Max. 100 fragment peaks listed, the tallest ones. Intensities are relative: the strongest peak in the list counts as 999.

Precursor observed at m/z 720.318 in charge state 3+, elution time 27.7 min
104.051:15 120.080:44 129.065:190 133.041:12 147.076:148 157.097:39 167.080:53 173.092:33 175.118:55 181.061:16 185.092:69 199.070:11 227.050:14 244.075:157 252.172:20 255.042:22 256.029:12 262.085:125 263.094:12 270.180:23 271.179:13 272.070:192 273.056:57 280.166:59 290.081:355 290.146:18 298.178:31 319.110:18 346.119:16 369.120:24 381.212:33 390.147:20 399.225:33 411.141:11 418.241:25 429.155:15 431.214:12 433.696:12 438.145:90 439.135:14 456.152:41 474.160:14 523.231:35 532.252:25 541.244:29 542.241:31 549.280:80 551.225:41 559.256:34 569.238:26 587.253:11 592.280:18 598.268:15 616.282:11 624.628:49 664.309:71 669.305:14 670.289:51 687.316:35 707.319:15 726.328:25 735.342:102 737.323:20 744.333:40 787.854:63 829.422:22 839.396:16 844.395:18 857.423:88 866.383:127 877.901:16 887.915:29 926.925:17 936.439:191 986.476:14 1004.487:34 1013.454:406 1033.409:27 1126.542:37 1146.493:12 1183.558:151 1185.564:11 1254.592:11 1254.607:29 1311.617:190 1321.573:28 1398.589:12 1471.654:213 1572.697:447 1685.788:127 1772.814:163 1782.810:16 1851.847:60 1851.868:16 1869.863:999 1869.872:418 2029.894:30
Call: EC[+57.0215]PSITC[+57.0215]GAGIFMADMKDR (confidence 99%)
Modifications: carbamidomethylation on C2 and carbamidomethylation on C7 | Molecular formula: C88H143N25O30S4 | Calculated monoisotopic mass: 2157.9316 Da | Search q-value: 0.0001 | Neutral mass: 2157.932 Da | Residues the ladder does not order: none
Matched peaks:
imm(M) 104.05
imm(F) 120.08
GA internal 129.07
PS-CO internal 157.10
PS-H2O internal 167.08
y(1) 175.12
PS internal 185.09
a(2) 262.09
b(2)-H2O 272.07
PSI-H2O internal 280.17
b(2) 290.08
y(2) 290.15
PSI internal 298.18
TC[+57.0215]G internal 319.11
C[+57.0215]GAG internal 346.12
b(3)-H2O 369.12
TC[+57.0215]GA internal 390.15
PSIT internal 399.23
y(3) 418.24
y(7)++ 433.70
b(4)-H2O 456.15
b(4) 474.16
y(4)-NH3 532.25
y(4) 549.28
a(5) 559.26
b(5)-H2O 569.24
b(5) 587.25
y(10)++ 592.28
y(5) 664.31
b(6)-H2O 670.29
y(6) 735.34
y(7) 866.38
y(16)-H2O++ 877.90
y(17)-NH3++ 926.93
y(8) 1013.45
b(10) 1033.41
y(9) 1126.54
b(11) 1146.49
y(10) 1183.56
y(11) 1254.59
y(12) 1311.62
y(13) 1471.65
y(14) 1572.70
y(15) 1685.79
y(16) 1772.81
y(17)-H2O 1851.85
y(17) 1869.86
y(18) 2029.89

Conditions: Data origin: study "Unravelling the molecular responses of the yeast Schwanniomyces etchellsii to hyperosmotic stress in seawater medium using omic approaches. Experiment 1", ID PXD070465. Sample details: organism: Schwanniomyces etchellsii; strain: CECT 11406; material: yeast cells. The peptides result from digestion with trypsin. Acquisition was done on TripleTOF 6600+.